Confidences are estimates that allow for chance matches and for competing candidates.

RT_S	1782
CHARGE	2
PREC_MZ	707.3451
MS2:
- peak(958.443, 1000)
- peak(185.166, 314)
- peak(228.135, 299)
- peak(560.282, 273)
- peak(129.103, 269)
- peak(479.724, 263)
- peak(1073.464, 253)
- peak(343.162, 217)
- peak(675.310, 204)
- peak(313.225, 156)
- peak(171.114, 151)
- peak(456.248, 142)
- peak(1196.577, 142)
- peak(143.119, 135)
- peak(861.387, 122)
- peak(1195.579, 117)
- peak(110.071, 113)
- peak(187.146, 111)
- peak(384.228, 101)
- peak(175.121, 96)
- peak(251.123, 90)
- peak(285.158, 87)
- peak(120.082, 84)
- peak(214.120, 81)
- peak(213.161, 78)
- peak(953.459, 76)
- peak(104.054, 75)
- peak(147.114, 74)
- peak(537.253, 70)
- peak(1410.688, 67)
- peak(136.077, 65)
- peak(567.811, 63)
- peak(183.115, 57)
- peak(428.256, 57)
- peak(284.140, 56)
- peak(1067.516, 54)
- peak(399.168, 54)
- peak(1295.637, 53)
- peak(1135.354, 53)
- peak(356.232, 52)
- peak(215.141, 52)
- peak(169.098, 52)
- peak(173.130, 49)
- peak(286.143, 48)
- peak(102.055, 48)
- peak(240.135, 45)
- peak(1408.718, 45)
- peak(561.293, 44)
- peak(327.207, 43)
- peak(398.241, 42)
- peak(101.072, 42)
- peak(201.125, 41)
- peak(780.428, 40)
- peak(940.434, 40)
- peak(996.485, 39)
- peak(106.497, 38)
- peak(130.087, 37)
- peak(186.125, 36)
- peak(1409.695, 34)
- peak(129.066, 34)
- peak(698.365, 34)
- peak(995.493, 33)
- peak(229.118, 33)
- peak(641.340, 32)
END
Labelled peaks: y1 +R at 175.121, y6 at 560.282, y7 +D at 675.310, y8 +W at 861.387, y9 +P at 958.443, y9^2 at 479.724, y10 +D at 1073.464, b2 +LG at 171.114, b3 +G at 228.135, b5 +LD at 456.248, y9-H2O at 940.434, a2 at 143.119, a5 at 428.256, internal GA-CO at 101.072, internal GA at 129.066, internal LD-CO at 201.125, internal LD at 229.118, internal PW at 284.140, internal GLD at 286.143, internal GGLD at 343.162, internal DPW at 399.168, immonium E at 102.055
Proposed peptides:
* LGGLDPWDGGAAER (prob. 0.99)
Bonds covered: 8 of 13
Protein match: ABC transporter ATP-binding protein (C3Y92_19310, A0A4P6HSY4)
Protein positions: 78-91
Neutral mass: 1412.676 Da

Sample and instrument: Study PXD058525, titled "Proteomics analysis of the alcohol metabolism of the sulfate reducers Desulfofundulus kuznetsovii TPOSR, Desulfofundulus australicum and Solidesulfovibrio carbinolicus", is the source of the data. Label-free proteomics of sulfate-reducing bacteria grown on different alcohols as electron donors, with lactate as a non-alcohol control, to identify the alcohol dehydrogenases and aldehyde oxidoreductases used. Desulfofundulus kuznetsovii TPOSR was grown on methanol, ethanol, propanediols, butanol, pentanol and heptanol, with and without cobalt and vitamin B12. Desulfofundulus australicum and Solidesulfovibrio carbinolicus were grown on methanol, ethanol and lactate, in biological triplicates. Sample details: material: cells; genotype: wild type; treatment: electron donor: methanol; dose: 20 mM; medium: sulfate basal medium with cobalt and vitamin B12; time: mid-exponential phase. Peptides were produced with trypsin as the protease. Tandem mass spectra were obtained on Orbitrap Exploris 480 by means of HCD fragmentation.